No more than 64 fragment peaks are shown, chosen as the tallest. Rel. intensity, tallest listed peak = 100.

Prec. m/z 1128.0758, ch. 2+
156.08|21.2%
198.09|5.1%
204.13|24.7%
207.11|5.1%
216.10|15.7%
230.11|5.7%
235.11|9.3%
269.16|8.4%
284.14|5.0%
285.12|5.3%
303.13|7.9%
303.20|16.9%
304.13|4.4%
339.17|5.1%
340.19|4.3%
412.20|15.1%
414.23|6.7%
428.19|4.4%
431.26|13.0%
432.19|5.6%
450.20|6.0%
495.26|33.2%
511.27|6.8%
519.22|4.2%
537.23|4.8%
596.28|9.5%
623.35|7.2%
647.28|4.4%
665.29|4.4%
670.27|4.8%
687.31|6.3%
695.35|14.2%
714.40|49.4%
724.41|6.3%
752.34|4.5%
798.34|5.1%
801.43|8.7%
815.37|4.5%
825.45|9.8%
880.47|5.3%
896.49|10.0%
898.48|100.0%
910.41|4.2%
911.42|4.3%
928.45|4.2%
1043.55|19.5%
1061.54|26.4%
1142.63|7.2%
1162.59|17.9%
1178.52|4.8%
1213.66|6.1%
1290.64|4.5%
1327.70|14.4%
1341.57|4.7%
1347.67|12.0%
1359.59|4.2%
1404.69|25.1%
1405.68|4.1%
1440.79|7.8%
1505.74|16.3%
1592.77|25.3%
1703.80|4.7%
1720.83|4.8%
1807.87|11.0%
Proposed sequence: SATQGNQQINAVFATTKPEIH, 99%
Chemical formula: C97H155N29O33 | Theoretical neutral mass: 2254.1342 Da | Mass error: +1.3 ppm | Share of listed intensity explained: 25% | Backbone bonds with an ion: 13 of 20 | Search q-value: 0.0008
Ions assigned: y4 495.26; y1 156.08; y9 1043.55; y12 1327.70; y8 896.49; y7 825.45; y2 269.16; y13 1440.79; y5 623.35; y10 1142.63; y6 724.41; b7 687.31; y11 1213.66; b8-NH3 798.34; b8 815.37; int. QGNQ 428.19; int. PEI 340.19; b9-NH3 911.42; b9 928.45

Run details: Species: Bombyx mori. The sample: material: whole animal; time: egg, freshly laid (white); stage: egg. Proteins were cut into peptides with trypsin. Spectra from Orbitrap Exploris 480, fragmentation method HCD.